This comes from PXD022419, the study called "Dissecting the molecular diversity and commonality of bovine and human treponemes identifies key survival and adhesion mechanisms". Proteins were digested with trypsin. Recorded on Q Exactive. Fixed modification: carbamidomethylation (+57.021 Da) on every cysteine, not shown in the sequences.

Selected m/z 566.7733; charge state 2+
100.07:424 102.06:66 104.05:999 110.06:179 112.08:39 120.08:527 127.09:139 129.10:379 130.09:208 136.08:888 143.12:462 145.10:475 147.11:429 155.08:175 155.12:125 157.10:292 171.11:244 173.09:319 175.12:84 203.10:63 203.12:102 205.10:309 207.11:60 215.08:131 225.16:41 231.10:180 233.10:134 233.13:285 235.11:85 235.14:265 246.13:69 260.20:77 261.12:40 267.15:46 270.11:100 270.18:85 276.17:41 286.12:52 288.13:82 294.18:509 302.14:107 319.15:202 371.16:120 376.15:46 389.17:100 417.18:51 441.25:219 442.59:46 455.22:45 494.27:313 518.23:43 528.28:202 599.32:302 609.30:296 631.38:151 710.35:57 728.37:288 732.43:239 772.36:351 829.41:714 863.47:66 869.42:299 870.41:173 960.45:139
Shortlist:
1) ATMTEASFFK - confident
Monoisotopic mass: 1131.5270 Da | Backbone bonds with an ion: 8 of 9 | Order taken from the database: A1-T2
Fragment assignments: y1 147.11, y2 294.18, y3 441.25, y4 528.28, y5 599.32, y6 728.37, y7 829.41, y8 960.45, b2 173.09, y1-H2O 129.10, y1-NH3 130.09, y2-H2O 276.17, y6-H2O 710.35, b2-H2O 155.08, b3-H2O 286.12, a2 145.10, TE-CO internal 203.10, TM-CO internal 205.10, SF-CO internal 207.11, TM-H2O internal 215.08, TE internal 231.10, TM internal 233.10, SF internal 235.11, TEA internal 302.14, Imm-E 102.06, Imm-M 104.05, Imm-F 120.08
Likely co-fragmented peptide: GIVMTGGGSLLK [z=2] - b2 171.11, y2 260.20, b3 270.18, y7 631.38, y8 732.43, y9 863.47